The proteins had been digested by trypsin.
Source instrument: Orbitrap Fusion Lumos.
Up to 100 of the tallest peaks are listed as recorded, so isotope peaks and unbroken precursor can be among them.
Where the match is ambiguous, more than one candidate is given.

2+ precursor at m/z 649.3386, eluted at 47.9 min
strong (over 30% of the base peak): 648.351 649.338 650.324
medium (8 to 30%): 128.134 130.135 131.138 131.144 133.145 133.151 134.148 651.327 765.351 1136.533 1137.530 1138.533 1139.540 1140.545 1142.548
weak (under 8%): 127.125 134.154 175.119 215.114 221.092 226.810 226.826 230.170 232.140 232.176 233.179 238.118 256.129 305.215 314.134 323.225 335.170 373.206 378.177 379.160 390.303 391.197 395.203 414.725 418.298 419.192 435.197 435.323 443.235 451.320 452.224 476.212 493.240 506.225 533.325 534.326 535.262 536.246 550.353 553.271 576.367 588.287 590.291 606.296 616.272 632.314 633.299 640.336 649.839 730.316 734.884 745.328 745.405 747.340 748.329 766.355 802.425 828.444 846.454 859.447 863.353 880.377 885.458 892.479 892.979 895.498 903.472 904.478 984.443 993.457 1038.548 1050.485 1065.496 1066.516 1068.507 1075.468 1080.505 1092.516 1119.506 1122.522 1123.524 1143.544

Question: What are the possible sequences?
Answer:
- (tmtpro)-LDDPTGYGR (0.99)

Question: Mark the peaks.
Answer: 175.119 y1 +R | 232.140 y2 +G | 395.203 y3 +Y | 452.224 y4 +G | 553.271 y5 +T | 765.351 y7 +DP | 880.377 y8 +D | 418.298 b1 +(tmtpro)-L | 533.325 b2 +D | 745.405 b4 +DP | 846.454 b5 +T | 903.472 b6 +G | 215.114 y2-NH3 | 378.177 y3-NH3 | 435.197 y4-NH3 | 535.262 y5-H2O | 536.246 y5-NH3 | 632.314 y6-H2O | 633.299 y6-NH3 | 747.340 y7-H2O | 748.329 y7-NH3 | 863.353 y8-NH3 | 828.444 b5-H2O | 885.458 b6-H2O | 390.303 a1 | 640.336 parent-H2O++ | 649.338 parent++ | 238.118 PTG-H2O internal | 256.129 PTG internal | 314.134 DPT internal | 379.160 TGYG internal | 419.192 PTGY internal | 476.212 PTGYG internal | 305.215 whole tag | 127.125 reporter ion | 128.134 reporter ion | 130.135 reporter ion | 131.138 reporter ion | 131.144 reporter ion | 133.145 reporter ion | 133.151 reporter ion | 134.148 reporter ion | 134.154 reporter ion | 534.326 b2 iso1 | 649.839 parent++ iso1 | 766.355 y7 iso1 | 904.478 b6 iso1

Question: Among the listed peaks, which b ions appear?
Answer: b1, b2, b4, b5 and b6.

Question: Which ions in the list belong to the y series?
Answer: y1, y2, y3, y4, y5, y7 and y8.